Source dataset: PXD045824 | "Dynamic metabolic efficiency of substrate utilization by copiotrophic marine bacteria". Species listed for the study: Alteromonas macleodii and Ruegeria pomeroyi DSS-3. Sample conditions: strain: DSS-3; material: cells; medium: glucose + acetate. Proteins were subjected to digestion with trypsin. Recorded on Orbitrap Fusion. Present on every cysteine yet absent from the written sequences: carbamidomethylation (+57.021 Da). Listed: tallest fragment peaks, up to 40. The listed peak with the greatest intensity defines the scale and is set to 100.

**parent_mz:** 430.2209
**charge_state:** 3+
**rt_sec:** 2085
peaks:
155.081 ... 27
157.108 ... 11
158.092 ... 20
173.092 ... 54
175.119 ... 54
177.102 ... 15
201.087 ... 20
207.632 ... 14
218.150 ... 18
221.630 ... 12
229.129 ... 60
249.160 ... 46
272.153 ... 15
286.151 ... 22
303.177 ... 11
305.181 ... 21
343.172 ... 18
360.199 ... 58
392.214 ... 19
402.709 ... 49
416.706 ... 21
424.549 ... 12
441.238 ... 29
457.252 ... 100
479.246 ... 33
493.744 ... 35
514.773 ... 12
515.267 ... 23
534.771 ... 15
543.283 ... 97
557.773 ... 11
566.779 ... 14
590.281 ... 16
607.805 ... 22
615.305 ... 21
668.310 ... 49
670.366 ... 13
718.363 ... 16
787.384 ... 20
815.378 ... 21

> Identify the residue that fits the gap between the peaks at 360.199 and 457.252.
A difference of 97.053 is observed; it matches proline (P), residue mass 97.053.

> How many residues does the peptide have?
It has 12 residues.

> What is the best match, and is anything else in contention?
1. RREEGGFPGAGR (99%)

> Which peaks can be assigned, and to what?
155.081 int(PG)
157.108 b2^2
158.092 y1-NH3
175.119 y1
221.630 b3^2
229.129 y5^2
286.151 b4^2
303.177 y3
343.172 b6^2
360.199 y4
416.706 b7^2
424.549 p-NH3^3
457.252 y5
493.744 b9^2
557.773 b11^2
566.779 y11^2
668.310 b6-NH3
718.363 y8
815.378 b7-NH3

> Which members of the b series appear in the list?
b2, b3, b4, b6, b7, b9 and b11.

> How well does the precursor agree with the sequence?
The calculated value is m/z 430.2217, and the resulting error is -1.8 ppm.

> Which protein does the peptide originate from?
aminomethyltransferase (gcvT, Q5LLH0, Ruegeria pomeroyi), residues 259 to 270.